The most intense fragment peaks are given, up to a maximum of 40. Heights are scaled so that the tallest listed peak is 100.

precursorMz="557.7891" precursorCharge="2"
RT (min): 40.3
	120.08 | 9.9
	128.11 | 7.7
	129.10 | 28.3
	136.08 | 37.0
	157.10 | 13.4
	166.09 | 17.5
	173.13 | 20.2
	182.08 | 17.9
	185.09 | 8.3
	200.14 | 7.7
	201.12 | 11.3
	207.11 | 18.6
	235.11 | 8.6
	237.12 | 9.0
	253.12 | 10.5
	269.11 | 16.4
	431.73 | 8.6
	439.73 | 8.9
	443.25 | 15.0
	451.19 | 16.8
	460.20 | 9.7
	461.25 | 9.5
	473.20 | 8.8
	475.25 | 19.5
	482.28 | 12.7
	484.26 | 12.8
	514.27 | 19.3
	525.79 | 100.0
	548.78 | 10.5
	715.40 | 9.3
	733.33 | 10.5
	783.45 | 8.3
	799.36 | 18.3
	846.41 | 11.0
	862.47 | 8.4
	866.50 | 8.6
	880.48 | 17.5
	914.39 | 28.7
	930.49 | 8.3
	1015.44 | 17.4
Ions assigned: 166.09 [y1 +F], 237.12 [y2 +A], 783.45 [y6], 930.49 [y7 +M(ox)], 514.27 [y8^2 +P], 185.09 [b2 +SP], 715.40 [b6], 439.73 [b7^2 +Y], 475.25 [b8^2 +A], 482.28 [y8-64^2], 157.10 [a2], 525.79 [prec-64^2], 548.78 [prec-18^2], 120.08 [F immonium], 136.08 [Y immonium]
Best hit: SPM(ox)VRKYAF
Confidence in the match: confident
PTMs: oxidation on M3; Theoretical neutral mass: 1113.5641 Da; Error: -0.4 ppm; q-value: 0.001; Neutral mass: 1113.564 Da; Stretches of unproven order: V4-K6

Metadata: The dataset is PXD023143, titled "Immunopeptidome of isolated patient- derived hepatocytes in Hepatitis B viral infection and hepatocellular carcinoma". The sample is from Homo sapiens. Sample conditions: extract: HLA-I bound peptides (immunoprecipitation). Sample preparation did not include digestion with a protease. The measurements used Orbitrap Fusion Lumos as the mass spectrometer and HCD for fragmentation.